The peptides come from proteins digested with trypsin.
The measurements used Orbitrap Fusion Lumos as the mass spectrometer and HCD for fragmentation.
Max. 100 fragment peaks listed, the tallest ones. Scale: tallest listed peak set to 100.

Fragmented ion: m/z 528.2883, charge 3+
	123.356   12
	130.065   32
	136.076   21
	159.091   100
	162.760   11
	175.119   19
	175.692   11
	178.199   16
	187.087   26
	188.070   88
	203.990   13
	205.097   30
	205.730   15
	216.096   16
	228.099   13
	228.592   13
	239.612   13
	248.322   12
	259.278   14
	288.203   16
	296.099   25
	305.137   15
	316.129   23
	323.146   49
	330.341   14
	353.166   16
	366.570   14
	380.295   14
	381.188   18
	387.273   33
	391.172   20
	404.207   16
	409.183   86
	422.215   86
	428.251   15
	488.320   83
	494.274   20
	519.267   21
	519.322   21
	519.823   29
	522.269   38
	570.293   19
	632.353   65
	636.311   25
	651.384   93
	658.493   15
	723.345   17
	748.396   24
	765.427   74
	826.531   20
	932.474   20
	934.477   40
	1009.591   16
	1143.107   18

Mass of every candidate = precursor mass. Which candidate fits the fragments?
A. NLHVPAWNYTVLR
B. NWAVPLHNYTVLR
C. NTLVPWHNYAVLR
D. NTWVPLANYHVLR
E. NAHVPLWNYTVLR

E, sequence NAHVPLWNYTVLR. Matched fragment ions of the b and y series: 8 for A, 7 for B, 5 for C, 4 for D and 11 for E.

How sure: 99%
Annotated peaks: 159.091: immonium W, 651.384: y5, 422.215: b4, 488.320: y4, 765.427: y6, 632.353: b6, 323.146: b3, 934.477: y7-NH3, 387.273: y3, 748.396: y6-NH3, 136.076: immonium Y, 519.267: b5, 932.474: b8, 175.119: y1, 288.203: y2, 404.207: b4-H2O, 305.137: b3-H2O